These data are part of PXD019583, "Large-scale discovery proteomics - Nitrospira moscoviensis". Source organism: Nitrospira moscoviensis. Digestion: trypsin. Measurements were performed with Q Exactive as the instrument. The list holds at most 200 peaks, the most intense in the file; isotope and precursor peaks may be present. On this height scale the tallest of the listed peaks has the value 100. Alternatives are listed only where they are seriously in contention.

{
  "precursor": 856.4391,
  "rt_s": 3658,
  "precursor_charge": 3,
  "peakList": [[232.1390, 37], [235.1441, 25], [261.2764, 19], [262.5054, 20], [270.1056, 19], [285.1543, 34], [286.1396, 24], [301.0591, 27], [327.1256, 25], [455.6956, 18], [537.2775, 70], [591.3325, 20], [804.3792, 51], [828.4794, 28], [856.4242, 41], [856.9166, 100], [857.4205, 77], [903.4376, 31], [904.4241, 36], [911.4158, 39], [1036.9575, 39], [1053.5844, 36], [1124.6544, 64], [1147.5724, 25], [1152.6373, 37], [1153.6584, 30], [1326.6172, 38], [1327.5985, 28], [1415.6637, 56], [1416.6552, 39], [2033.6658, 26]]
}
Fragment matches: 270.1056: internal-PGN[Deamidated] | 327.1256: internal-PGN[Deamidated]G | 804.3792: y_8 | 828.4794: b_7 | 903.4376: y_9 | 1053.5844: b_10 | 1124.6544: a_11 | 1152.6373: b_11 | 1415.6637: y_15 | 1416.6552: y_15 M+1
Proposed sequence: LLRPANYPAGVPGN[Deamidated]GSVVVESAGGER
Conf.: 40%
Other contenders: anything else 60%
Observed mass: 2566.295 Da